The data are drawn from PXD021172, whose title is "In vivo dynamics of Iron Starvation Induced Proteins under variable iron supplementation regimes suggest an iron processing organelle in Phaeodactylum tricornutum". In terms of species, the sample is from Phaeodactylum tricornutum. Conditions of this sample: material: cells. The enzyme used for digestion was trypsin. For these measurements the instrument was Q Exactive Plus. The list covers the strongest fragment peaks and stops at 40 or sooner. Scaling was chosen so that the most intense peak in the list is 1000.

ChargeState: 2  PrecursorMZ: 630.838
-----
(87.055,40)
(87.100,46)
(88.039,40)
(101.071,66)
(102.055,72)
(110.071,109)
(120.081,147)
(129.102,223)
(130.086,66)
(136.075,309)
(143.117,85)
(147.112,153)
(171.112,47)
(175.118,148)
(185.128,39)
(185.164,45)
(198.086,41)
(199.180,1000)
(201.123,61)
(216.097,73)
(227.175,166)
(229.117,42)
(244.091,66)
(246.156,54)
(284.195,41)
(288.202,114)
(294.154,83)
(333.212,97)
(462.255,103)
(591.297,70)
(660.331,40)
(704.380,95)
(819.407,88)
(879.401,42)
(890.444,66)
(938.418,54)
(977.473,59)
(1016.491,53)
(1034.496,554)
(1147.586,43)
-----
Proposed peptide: LIGSADLEESVK
Chance of being right: 0.99
Lower-ranked matches: none
Calculated monoisotopic mass: 1259.6609 Da; Backbone bonds with an ion: 10 of 11; Species: Phaeodactylum tricornutum; Measured neutral mass: 1259.661 Da; Residues the ladder does not order: S10-V11
Annotated peaks:
a(2) 199.18
y(10) 1034.50
y(1)-H2O 129.10
b(2) 227.18
y(1) 147.11
y(4) 462.26
y(3) 333.21
y(6) 704.38
y(7) 819.41
int IG-CO 143.12
int GSA 216.10
immonium E 102.06
y(5) 591.30
y(1)-NH3 130.09
y(8) 890.44
int DL-CO 201.12
y(9) 977.47
y(10)-H2O 1016.49
int IG 171.11
y(11) 1147.59
int DL 229.12
b(3) 284.20
int GSA-H2O 198.09
immonium D 88.04